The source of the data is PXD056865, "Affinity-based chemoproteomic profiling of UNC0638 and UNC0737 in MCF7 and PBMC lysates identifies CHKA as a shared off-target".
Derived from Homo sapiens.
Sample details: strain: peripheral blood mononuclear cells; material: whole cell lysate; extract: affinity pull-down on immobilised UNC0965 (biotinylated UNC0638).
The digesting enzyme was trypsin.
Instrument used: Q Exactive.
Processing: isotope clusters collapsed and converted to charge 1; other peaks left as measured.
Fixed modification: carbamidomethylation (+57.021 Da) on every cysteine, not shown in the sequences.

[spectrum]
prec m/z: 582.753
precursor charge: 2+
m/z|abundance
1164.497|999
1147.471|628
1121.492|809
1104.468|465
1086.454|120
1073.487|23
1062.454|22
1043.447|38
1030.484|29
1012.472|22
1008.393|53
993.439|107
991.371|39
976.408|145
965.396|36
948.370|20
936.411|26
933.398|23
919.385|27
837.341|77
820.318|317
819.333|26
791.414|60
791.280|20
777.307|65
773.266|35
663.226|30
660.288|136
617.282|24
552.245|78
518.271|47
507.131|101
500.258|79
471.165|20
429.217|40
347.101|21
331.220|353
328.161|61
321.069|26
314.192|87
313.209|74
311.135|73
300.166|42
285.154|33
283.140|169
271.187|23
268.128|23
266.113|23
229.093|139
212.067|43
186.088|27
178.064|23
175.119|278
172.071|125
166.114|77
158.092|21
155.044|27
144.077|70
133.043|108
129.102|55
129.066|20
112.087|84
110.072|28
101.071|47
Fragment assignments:
y1+: 175.119
y2+: 331.220
y6+: 837.341
y7+: 936.411
y8+: 993.439
b1+: 172.071
b2+: 229.093
b3+: 328.161
y1-NH3+: 158.092
y2-H2O+: 313.209
y2-NH3+: 314.192
y3-NH3+: 429.217
y4-NH3+: 500.258
y5-NH3+: 660.288
y6-H2O+: 819.333
y6-NH3+: 820.318
y7-NH3+: 919.385
y8-NH3+: 976.408
b2-NH3+: 212.067
b3-NH3+: 311.135
b4-NH3+: 471.165
a1+: 144.077
a3+: 300.166
precursor+: 1164.497
internal-CAD: 347.101
internal-CCAD: 507.131
imm(Q): 101.071
imm(R-NH3): 112.087
imm(C(cam)): 133.043
Proposed peptide: [+43.0058]-QGVCCADRR (high)
Modifications: carbamylation on the N-terminus; Formula: C42H73N19O16S2; Monoisotopic mass: 1163.4924 Da; Bond coverage: 5 of 8; Residues the ladder does not order: C4-D7